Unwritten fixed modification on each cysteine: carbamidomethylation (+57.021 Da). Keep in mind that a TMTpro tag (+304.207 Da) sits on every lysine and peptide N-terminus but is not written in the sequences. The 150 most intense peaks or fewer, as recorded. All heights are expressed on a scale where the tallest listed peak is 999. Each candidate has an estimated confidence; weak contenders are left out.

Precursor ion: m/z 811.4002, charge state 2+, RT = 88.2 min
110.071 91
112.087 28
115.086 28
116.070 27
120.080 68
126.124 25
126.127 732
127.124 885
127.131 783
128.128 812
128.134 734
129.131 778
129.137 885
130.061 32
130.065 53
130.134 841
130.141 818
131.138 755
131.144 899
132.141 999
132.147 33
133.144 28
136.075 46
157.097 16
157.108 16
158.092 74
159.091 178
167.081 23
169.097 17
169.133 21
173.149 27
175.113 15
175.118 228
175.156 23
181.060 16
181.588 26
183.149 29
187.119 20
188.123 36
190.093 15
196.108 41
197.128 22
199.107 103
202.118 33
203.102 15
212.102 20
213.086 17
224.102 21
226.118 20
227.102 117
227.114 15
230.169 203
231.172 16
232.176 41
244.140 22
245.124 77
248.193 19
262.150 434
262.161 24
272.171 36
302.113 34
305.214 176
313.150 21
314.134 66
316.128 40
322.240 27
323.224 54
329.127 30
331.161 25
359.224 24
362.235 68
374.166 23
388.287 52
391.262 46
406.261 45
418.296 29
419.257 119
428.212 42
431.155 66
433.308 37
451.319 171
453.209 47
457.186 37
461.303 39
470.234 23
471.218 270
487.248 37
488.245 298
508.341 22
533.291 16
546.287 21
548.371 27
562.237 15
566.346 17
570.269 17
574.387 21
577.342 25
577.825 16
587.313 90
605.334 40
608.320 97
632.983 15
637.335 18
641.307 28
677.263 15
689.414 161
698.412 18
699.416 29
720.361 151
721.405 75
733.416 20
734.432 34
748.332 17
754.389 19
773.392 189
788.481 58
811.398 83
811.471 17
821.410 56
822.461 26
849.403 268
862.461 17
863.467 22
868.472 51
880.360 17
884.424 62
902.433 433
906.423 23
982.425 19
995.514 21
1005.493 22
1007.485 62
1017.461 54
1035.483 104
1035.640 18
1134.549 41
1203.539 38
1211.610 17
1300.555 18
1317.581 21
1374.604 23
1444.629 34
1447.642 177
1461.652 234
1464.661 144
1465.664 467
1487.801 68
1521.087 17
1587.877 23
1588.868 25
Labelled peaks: {"112.087": "immonium R-NH3", "126.124": "reporter", "126.127": "reporter", "127.124": "reporter", "127.131": "reporter", "128.128": "reporter", "128.134": "reporter", "129.131": "reporter", "129.137": "reporter", "130.134": "reporter", "130.141": "reporter", "131.138": "reporter", "131.144": "reporter", "132.141": "reporter", "132.147": "reporter", "133.144": "reporter", "157.108": "y1-H2O", "158.092": "y1-NH3", "159.091": "immonium W", "169.133": "internal VP-CO", "175.118": "y1", "197.128": "internal VP", "199.107": "internal PE-CO", "227.102": "internal PE", "244.140": "y2-H2O", "245.124": "y2-NH3", "262.150": "y2", "302.113": "internal WD", "305.214": "whole tag", "314.134": "internal PES", "316.128": "internal EW", "374.166": "y3-NH3", "391.262": "a1", "419.257": "b1", "431.155": "internal WDE", "470.234": "y4-H2O", "471.218": "y4-NH3", "488.245": "y4", "577.342": "a2", "587.313": "y5", "605.334": "b2", "720.361": "b3", "773.392": "y6", "811.398": "p^2+", "821.410": "a4", "849.403": "b4", "884.424": "y7-H2O", "902.433": "y7", "1007.485": "a5", "1017.461": "y8", "1035.483": "b5", "1134.549": "b6", "1203.539": "y9"}
Call: NWDEWVPESR
Certainty: very strong
Elemental formula: C67[13C]7H105N17[15N]2O22
Monoisotopic mass: 1620.7857 Da
Cleavages seen: 8 of 9

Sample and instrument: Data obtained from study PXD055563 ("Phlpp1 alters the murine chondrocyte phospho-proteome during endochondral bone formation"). The sample was prepared from Mus musculus. Experimental condition: material: chondrocytes; extract: total protein (unenriched); fraction: 10. Protein digestion was performed with trypsin. Acquisition instrument: Orbitrap Fusion Lumos.